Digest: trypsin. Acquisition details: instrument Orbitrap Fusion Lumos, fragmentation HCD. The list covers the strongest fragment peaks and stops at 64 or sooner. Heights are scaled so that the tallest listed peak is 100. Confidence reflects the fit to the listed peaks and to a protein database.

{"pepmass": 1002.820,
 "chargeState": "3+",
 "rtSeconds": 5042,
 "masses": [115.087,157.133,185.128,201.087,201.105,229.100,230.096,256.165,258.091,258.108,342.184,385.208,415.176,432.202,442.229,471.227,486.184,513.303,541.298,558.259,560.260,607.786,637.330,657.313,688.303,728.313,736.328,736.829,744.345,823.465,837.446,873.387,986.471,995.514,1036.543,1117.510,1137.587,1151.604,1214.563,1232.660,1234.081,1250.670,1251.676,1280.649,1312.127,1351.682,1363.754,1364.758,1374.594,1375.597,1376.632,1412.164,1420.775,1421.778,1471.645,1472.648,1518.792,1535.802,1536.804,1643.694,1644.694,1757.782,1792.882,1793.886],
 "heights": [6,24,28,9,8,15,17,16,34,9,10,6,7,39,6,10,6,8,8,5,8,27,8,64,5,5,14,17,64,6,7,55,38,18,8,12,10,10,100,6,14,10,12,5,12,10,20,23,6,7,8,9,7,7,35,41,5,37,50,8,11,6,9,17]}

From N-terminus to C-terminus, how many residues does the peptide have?
Its length is 29 residues.

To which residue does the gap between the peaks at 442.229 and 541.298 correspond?
The gap amounts to 99.069; the matching residue is valine (V) at residue mass 99.068.

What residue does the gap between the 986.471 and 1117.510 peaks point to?
A residue mass of 131.040, that of methionine (M), matches the observed gap of 131.039.

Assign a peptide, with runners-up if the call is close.
- ALAEGVSASLHTLLGDPC[Carbamidomethyl]PMLESPGAPC[Carbamidomethyl]R: confident

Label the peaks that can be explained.
y3+ +PC[Carbamidomethyl]R (432.20) | y5+ +GA (560.26) | y6+ +P (657.31) | y7+ +S (744.35) | y8+ +E (873.39) | y9+ +L (986.47) | y10+ +M (1117.51) | y11+ +P (1214.56) | y11++ (607.79) | y12+ +C[Carbamidomethyl] (1374.59) | y13+ +P (1471.65) | y13++ (736.33) | y15+ +GD (1643.69) | b2+ +AL (185.13) | b3+ +A (256.17) | b4+ +E (385.21) | b5+ +G (442.23) | b6+ +V (541.30) | b11+ (1036.54) | b12+ +T (1137.59) | b13+ +L (1250.67) | b14+ +L (1363.75) | b15+ +G (1420.78) | b16+ +D (1535.80) | b18+ +PC[Carbamidomethyl] (1792.88) | y3-NH3+ (415.18) | b13-H2O+ (1232.66) | a2+ (157.13) | a6+ (513.30) | internal-AE (201.09) | internal-PM-CO (201.11) | internal-PM (229.10) | internal-PC[Carbamidomethyl]-CO (230.10) | internal-PC[Carbamidomethyl] (258.09) | internal-AEG (258.11) | internal-PML (342.18) | internal-PMLE (471.23) | internal-PC[Carbamidomethyl]PM (486.18) | internal-PMLES (558.26) | internal-PC[Carbamidomethyl]PMLE (728.31) | y13++ 13C (736.83) | b13+ 13C (1251.68) | b14+ 13C (1364.76) | y12+ 13C (1375.60) | b15+ 13C (1421.78) | y13+ 13C (1472.65) | b16+ 13C (1536.80) | y15+ 13C (1644.69) | b18+ 13C (1793.89)